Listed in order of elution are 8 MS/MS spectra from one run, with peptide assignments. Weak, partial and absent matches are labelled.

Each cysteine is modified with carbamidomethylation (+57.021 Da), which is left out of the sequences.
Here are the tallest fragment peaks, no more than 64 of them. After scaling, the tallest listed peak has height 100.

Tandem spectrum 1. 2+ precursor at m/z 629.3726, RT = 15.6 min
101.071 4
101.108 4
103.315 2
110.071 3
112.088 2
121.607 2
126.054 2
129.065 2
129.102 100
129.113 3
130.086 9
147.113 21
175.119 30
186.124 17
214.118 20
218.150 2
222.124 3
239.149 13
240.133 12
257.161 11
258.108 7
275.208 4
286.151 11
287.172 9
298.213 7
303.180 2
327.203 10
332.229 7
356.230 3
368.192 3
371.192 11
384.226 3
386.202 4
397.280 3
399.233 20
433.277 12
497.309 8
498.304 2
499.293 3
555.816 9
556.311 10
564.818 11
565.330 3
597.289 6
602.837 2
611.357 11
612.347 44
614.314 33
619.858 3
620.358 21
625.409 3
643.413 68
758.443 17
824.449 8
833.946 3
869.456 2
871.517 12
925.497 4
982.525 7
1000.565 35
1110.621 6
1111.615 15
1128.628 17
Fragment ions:
  147.113 y1+
  275.208 y2+
  332.229 y3+
  433.277 y4+
  643.413 y6+
  758.443 y7+
  871.517 y8+
  1000.565 y9+
  1128.628 y10+
  564.818 y10++
  257.161 b2+
  386.202 b3+
  499.293 b4+
  614.314 b5+
  824.449 b7+
  925.497 b8+
  982.525 b9+
  1110.621 b10+
  555.816 b10++
  129.102 y1-H2O+
  130.086 y1-NH3+
  625.409 y6-H2O+
  556.311 y10-NH3++
  239.149 b2-H2O+
  240.133 b2-NH3+
  368.192 b3-H2O+
  597.289 b5-NH3+
  101.108 a1+
  619.858 prec-H2O++
  620.358 prec-NH3++
  186.124 int GK
  258.108 int QE
  287.172 int TGK
  371.192 int QEI
  497.309 int PITGK
  101.071 immonium Q
Best hit: KQEIDPITGKK via the M+1 peak (prob. 0.90)
Elemental formula: C55H97N15O18; Calculated monoisotopic mass: 1255.7136 Da; Order not shown by the fragments: P6-I7

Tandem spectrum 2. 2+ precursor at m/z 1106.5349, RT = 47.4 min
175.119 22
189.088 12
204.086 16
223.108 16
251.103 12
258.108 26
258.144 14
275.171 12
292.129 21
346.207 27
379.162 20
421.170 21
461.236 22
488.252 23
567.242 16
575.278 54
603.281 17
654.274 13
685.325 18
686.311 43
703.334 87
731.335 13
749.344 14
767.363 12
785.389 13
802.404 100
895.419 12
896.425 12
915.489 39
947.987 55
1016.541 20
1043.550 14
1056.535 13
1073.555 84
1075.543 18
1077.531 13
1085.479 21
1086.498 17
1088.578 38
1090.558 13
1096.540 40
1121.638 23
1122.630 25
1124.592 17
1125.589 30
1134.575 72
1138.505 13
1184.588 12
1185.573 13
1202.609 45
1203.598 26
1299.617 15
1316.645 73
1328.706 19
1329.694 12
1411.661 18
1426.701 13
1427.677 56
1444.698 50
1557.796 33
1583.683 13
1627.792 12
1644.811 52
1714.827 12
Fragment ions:
  275.171 y2+
  346.207 y3+
  461.236 y4+
  575.278 y5+
  703.334 y6+
  802.404 y7+
  915.489 y8+
  1016.541 y9+
  1073.555 y10+
  1202.609 y11+
  1316.645 y12+
  1444.698 y13+
  1557.796 y14+
  1644.811 y15+
  189.088 b2+
  567.242 b5+
  654.274 b6+
  767.363 b7+
  895.419 b8+
  1138.505 b10+
  258.144 y2-NH3+
  685.325 y6-H2O+
  686.311 y6-NH3+
  785.389 y7-NH3+
  1056.535 y10-NH3+
  1184.588 y11-H2O+
  1185.573 y11-NH3+
  1299.617 y12-NH3+
  1426.701 y13-H2O+
  1427.677 y13-NH3+
  1627.792 y15-NH3+
  258.108 b3-H2O+
  421.170 b4-H2O+
  749.344 b7-H2O+
  223.108 int SY-CO
  251.103 int SY
  292.129 int YQ
  379.162 int SYQ
  896.425 b8+ isotope
Best hit: STSYQSLQNEGTIVQNDAQK via the M+1 peak (prob. 0.99)
Elemental formula: C91H147N27O37; Calculated monoisotopic mass: 2210.0451 Da; Order not shown by the fragments: S1-T2, S3-Q5, Q19-K20

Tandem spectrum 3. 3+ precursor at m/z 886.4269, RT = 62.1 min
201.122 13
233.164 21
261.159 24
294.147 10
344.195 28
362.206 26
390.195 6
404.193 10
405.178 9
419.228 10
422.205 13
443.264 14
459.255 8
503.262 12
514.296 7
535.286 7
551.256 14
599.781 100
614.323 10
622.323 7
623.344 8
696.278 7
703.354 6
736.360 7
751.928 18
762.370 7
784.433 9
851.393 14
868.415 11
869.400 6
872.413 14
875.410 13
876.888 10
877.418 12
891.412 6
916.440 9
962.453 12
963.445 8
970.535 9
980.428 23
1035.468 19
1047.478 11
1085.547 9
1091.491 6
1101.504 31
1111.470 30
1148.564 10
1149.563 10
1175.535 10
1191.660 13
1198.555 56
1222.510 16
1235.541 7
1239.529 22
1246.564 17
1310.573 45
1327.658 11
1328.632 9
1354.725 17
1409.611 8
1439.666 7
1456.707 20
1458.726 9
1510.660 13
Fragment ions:
  390.195 y3+
  703.354 y6+
  875.410 y8+
  1101.504 y10+
  551.256 y10++
  1198.555 y11+
  599.781 y11++
  1085.547 b10+
  1327.658 b12+
  1456.707 b13+
  1310.573 y12-NH3+
  623.344 b6-H2O+
Best hit: EKQLAALTDDLEEPPEGDAEINEK via the M+3 peak (prob. 0.90)
Elemental formula: C112H180N28O46; Calculated monoisotopic mass: 2653.2607 Da; Order not shown by the fragments: E1-D10, L11-E12, P15-E16, G17-D18, A19-I21, N22-K24

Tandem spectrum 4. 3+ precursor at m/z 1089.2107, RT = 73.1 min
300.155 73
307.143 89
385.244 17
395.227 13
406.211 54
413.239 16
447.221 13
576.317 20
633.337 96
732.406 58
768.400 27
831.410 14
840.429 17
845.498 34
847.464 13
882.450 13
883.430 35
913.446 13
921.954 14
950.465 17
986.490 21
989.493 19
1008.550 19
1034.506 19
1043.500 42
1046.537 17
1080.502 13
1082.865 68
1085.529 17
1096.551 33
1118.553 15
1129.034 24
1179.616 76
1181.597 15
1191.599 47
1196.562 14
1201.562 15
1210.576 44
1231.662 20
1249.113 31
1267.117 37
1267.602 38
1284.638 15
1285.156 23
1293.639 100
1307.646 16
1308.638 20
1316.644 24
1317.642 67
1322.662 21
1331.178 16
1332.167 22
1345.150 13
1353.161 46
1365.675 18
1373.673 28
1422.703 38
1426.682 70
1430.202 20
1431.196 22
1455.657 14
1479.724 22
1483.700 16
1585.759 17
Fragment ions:
  307.143 y2+
  406.211 y3+
  576.317 y5+
  633.337 y6+
  732.406 y7+
  845.498 y8+
  1008.550 y9+
  1179.616 y11+
  1365.675 y13+
  1422.703 y14+
  1585.759 y15+
  1191.599 y23++
  1249.113 y24++
  1317.642 y25++
  1353.161 y26++
  1426.682 y27++
  300.155 b3+
  413.239 b4+
  768.400 b7+
  883.430 b8+
  1096.551 b10+
  840.429 b16++
  921.954 b17++
  950.465 b18++
  1043.500 b20++
  1129.034 b22++
  1210.576 b23++
  1267.117 b24++
  1316.644 b25++
  1345.150 b26++
  1373.673 b27++
  1430.202 b28++
  1479.724 b29++
  1308.638 y25-H2O++
  395.227 b4-H2O+
  831.410 b16-H2O++
  913.446 b17-NH3++
  1034.506 b20-H2O++
  1201.562 b23-H2O++
  1307.646 b25-H2O++
  385.244 a4+
  1082.865 prec-H2O+++
Best hit: EGLIFAHDGRPLTQGSYGADGNYIVGGIVCK via the M+1 peak (prob. 0.99)
Elemental formula: C144H222N40O45S; Calculated monoisotopic mass: 3263.6033 Da; Order not shown by the fragments: E1-L3, G9-R10, P11-S16, A19-D20, G21-N22, C30-K31

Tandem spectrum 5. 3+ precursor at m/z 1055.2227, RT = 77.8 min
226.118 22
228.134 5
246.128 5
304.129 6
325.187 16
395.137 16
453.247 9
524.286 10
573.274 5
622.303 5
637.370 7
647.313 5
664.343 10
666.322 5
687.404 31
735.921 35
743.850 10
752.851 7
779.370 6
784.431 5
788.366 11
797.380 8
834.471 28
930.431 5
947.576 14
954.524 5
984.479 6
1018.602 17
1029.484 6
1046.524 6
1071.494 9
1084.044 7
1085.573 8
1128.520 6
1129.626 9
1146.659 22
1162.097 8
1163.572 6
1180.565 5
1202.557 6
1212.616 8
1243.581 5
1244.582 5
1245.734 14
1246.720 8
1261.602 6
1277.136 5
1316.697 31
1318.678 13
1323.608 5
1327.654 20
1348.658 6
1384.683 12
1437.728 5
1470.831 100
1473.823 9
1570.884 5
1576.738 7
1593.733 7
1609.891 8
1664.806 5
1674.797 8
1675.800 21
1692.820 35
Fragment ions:
  687.404 y7+
  834.471 y8+
  1018.602 y10+
  1146.659 y11+
  1245.734 y12+
  1470.831 y14+
  735.921 y14++
  664.343 b6+
  1261.602 b13+
  1348.658 b14+
  1593.733 b17+
  797.380 b17++
  1692.820 b18+
  1129.626 y11-NH3+
  647.313 b6-NH3+
  930.431 b9-NH3+
  573.274 b12-NH3++
  1244.582 b13-NH3+
  622.303 b13-H2O++
  666.322 b14-NH3++
  752.851 b16-H2O++
  1576.738 b17-NH3+
  788.366 b17-H2O++
  1674.797 b18-H2O+
  1675.800 b18-NH3+
  226.118 int PQ
  228.134 int QV
  325.187 int VPQ
  453.247 int PQVQ
  524.286 int PQVQA
  637.370 int PQVQAI
Best hit: QEVHAVGPEGGTVSSSAVPQVQAIFPASALTK via the M+1 peak (prob. 0.90)
Elemental formula: C139H224N38O46; Calculated monoisotopic mass: 3161.6357 Da; Order not shown by the fragments: Q1-V6, G7-V13, S15-A17, P19-Q20, A23-I24, P26-K32

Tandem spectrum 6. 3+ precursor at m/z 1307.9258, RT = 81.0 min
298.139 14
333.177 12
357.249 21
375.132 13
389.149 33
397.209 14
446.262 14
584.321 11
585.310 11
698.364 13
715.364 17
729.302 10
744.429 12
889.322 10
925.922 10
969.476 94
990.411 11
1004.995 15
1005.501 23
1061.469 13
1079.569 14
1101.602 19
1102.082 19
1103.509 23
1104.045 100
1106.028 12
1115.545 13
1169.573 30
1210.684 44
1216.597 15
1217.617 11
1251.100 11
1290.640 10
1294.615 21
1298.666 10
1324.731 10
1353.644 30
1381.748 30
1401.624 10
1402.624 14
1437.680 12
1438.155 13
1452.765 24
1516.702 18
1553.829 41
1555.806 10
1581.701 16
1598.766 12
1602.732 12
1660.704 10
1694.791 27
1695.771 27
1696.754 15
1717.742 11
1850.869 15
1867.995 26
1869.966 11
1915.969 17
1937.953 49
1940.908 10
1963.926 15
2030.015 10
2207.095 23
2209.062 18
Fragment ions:
  357.249 y3+
  715.364 y6+
  990.411 y8+
  1103.509 y9+
  1216.597 y10+
  1353.644 y11+
  1937.953 y17+
  969.476 y17++
  1004.995 y18++
  2207.095 y20+
  1104.045 y20++
  1169.573 y21++
  1251.100 y22++
  1294.615 y23++
  389.149 b3+
  889.322 b8+
  375.132 int DCV
  1005.501 y18++ isotope
Best hit: IDCVDNGDGTADVSYMPTAPGPYAVHILCDNEDIPK via the M+2 peak (prob. 0.80); alternatively IDCVDN[+0.9840]GDGTADVSYMPTAPGPYAVHILCDNEDIPK via the M+1 peak (prob. 0.10)
The extra dalton could be deamidation or an isotope peak.

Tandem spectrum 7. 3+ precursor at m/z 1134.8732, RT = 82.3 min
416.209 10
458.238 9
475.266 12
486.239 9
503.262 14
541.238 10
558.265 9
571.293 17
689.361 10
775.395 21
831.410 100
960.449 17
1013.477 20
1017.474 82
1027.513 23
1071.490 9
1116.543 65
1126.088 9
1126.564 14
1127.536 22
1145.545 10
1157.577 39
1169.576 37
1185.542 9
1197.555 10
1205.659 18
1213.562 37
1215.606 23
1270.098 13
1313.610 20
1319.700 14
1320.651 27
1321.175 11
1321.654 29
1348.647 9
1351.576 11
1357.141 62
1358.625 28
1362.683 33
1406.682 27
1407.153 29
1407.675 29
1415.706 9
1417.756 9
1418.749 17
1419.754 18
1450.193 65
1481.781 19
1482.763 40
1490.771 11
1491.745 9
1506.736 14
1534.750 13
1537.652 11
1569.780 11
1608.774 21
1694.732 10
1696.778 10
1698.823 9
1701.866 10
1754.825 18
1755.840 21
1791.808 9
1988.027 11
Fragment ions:
  571.293 y6+
  831.410 y8+
  416.209 y8++
  960.449 y9+
  1017.474 y10+
  1116.543 y11+
  1215.606 y12+
  1362.683 y13+
  1534.750 y15+
  1754.825 y17+
  1013.477 y19++
  1127.536 y21++
  1213.562 y23++
  1270.098 y24++
  1313.610 y25++
  1357.141 y26++
  1406.682 y27++
  1450.193 y28++
  1506.736 y29++
  1608.774 y31++
  503.262 b5+
  689.361 b7+
  486.239 b5-NH3+
  1407.153 b27-H2O++
  1407.675 b27-NH3++
  475.266 a5+
  1755.840 y17+ isotope
Best hit: GQFGLSVSSLGDIDRDGYGDFVVGEPYGGPANR via the M+1 peak (prob. 0.99)
Elemental formula: C149H221N41O51; Calculated monoisotopic mass: 3400.5960 Da; Organism: Nasonia vitripennis; Order not shown by the fragments: G1-Q2, F3-G4, G11-D12, I13-D14, R15-D16, G17-Y18, G19-D20, P26-Y27, G28-R33

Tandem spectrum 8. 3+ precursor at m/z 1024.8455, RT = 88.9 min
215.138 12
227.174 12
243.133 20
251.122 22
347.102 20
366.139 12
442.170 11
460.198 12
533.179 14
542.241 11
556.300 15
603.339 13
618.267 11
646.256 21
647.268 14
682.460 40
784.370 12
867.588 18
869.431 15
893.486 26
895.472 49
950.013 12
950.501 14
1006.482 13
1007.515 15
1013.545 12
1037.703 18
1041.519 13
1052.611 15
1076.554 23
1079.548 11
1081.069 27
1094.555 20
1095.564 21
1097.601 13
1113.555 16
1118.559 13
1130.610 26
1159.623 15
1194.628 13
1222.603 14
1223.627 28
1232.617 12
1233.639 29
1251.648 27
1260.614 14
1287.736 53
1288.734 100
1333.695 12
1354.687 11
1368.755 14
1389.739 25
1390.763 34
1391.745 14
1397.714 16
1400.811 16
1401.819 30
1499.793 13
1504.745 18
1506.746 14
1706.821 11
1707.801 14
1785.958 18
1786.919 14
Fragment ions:
  682.460 y6+
  867.588 y8+
  1037.703 y10+
  1785.958 y18+
  893.486 y18++
  950.013 y19++
  1081.069 y21++
  1130.610 y22++
  1223.627 y24++
  1397.714 y28++
  251.122 a2+
Best hit: MFSGFGGQ[+0.9840]VDFISGAAMSEDGLGKPIIALR (prob. 0.40); alternatively MFSGFGGQVDFISGAAMSEDGLGKPIIALR via the M+1 peak (prob. 0.40)
The extra dalton could be deamidation or an isotope peak.

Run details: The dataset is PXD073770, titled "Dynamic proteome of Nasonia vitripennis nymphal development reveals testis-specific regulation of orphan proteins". Sample source (organism): Nasonia vitripennis. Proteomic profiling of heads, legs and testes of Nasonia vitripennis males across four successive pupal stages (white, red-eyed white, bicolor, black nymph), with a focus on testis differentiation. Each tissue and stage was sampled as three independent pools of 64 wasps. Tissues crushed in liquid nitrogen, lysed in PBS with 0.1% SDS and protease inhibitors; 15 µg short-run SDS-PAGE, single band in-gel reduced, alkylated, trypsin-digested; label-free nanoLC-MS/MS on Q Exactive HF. Protein cleavage by trypsin. Which instrument? Q Exactive HF.